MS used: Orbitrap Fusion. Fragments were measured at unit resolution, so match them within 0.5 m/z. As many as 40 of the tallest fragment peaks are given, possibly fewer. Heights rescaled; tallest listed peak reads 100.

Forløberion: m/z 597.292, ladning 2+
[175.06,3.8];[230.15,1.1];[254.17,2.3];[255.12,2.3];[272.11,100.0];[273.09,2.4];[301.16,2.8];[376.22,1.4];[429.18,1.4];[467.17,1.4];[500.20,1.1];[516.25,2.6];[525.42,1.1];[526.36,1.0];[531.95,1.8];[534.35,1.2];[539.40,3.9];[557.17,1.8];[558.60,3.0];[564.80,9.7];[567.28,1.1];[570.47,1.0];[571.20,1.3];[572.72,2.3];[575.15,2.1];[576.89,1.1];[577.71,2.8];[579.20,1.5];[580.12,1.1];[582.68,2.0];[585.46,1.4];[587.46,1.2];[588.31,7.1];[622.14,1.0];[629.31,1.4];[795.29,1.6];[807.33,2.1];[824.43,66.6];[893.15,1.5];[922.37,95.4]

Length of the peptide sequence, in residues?
8 residues.

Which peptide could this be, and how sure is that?
[TMT6plex]-APS[Phospho]EIDPR
Probability correct: 99%
Other contenders: none in contention

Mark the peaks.
175.06 -> y1; 272.11 -> y2; 301.16 -> b1; 807.33 -> b5; 922.37 -> b6; 254.17 -> y2-H2O; 255.12 -> y2-NH3; 795.29 -> y7-H3PO4; 467.17 -> b3-H3PO4; 824.43 -> b6-H3PO4; 588.31 -> precursor-H2O++

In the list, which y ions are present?
y1 and y2.

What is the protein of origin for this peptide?
Tetratricopeptide repeat protein 4 (TTC4, O95801), residues 49 to 56.